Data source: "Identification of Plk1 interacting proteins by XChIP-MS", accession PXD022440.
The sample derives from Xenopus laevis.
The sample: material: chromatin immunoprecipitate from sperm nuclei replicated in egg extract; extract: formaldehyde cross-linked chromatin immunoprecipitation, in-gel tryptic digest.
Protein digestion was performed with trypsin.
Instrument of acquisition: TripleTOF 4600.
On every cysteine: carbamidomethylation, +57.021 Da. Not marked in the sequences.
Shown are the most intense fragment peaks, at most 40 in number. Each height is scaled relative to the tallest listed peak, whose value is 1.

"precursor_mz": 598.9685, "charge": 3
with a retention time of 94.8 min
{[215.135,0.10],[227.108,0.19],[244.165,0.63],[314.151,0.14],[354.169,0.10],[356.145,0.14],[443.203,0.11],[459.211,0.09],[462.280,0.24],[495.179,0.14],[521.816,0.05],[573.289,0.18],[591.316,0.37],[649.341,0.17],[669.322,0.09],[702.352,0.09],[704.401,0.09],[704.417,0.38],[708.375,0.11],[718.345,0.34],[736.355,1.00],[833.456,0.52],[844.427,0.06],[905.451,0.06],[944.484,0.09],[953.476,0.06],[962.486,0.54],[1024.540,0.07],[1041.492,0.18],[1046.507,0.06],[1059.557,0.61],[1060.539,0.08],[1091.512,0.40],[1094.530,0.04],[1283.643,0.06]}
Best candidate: KLDEYSPEEIEAFPK (0.98)
Molecular formula: C82H123N17O28; Residues whose order the peaks leave open: K1-S6, A12-F13, P14-K15
Peak annotations:
{[215.135,0.10] = none,[227.108,0.19] = none,[244.165,0.63] = y2,[314.151,0.14] = none,[354.169,0.10] = none,[356.145,0.14] = int(PEE),[443.203,0.11] = none,[459.211,0.09] = none,[462.280,0.24] = y4,[495.179,0.14] = none,[521.816,0.05] = none,[573.289,0.18] = none,[591.316,0.37] = y5,[649.341,0.17] = none,[669.322,0.09] = none,[702.352,0.09] = none,[704.401,0.09] = y6,[704.417,0.38] = none,[708.375,0.11] = none,[718.345,0.34] = b6-H2O,[736.355,1.00] = b6,[833.456,0.52] = y7,[844.427,0.06] = none,[905.451,0.06] = none,[944.484,0.09] = y8-H2O,[953.476,0.06] = none,[962.486,0.54] = y8,[1024.540,0.07] = none,[1041.492,0.18] = none,[1046.507,0.06] = none,[1059.557,0.61] = y9,[1060.539,0.08] = none,[1091.512,0.40] = b9,[1094.530,0.04] = none,[1283.643,0.06] = none}